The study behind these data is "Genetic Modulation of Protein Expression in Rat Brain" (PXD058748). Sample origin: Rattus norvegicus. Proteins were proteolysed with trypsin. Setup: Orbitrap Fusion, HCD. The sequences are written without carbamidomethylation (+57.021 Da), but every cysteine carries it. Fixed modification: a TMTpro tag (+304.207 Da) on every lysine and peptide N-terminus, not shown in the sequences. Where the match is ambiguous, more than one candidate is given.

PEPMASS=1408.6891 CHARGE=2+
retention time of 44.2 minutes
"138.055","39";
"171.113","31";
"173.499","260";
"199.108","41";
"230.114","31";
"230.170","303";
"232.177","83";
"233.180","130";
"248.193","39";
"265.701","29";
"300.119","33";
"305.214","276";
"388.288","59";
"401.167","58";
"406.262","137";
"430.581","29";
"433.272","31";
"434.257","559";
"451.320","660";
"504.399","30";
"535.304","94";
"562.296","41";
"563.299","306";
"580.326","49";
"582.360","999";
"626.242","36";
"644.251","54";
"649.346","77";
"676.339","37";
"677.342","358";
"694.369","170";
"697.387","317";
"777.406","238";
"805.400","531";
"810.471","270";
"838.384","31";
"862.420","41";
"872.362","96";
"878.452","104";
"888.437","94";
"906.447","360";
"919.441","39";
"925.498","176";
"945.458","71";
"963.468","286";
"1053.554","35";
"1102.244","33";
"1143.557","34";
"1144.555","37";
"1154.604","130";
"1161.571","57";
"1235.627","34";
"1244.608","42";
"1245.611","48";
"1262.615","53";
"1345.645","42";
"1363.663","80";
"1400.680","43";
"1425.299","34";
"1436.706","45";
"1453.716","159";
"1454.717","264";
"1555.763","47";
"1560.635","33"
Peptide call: EENQTGPTTTPSDTQDLDMK
ID confidence: high
Also possible: none close
Formula: C104[13C]14H192N26[15N]4O46S; Calculated monoisotopic mass: 2815.3679 Da; Backbone bonds with an ion: 16 of 19; Taxon: Rattus norvegicus; Observed mass: 2815.364 Da; Residues the ladder does not order: P7-T8, P11-D13
Peak labels: 171.113 PT-CO internal | 199.108 PT internal | 230.114 QT internal | 300.119 PSD internal | 305.214 whole tag | 401.167 TPSD internal | 406.262 a1 | 434.257 b1 | 451.320 y1 | 535.304 a2 | 563.299 b2 | 582.360 y2 | 644.251 PSDTQD internal | 649.346 a3 | 677.342 b3 | 697.387 y3 | 777.406 a4 | 805.400 b4 | 810.471 y4 | 878.452 a5 | 888.437 b5-H2O | 906.447 b5 | 925.498 y5 | 945.458 b6-H2O | 963.468 b6 | 1053.554 y6 | 1143.557 b8-H2O | 1144.555 b8-H2O M+1 | 1154.604 y7 | 1161.571 b8 | 1244.608 b9-H2O | 1245.611 b9-H2O M+1 | 1262.615 b9 | 1345.645 b10-H2O | 1363.663 b10 | 1453.716 y10 | 1454.717 y10 M+1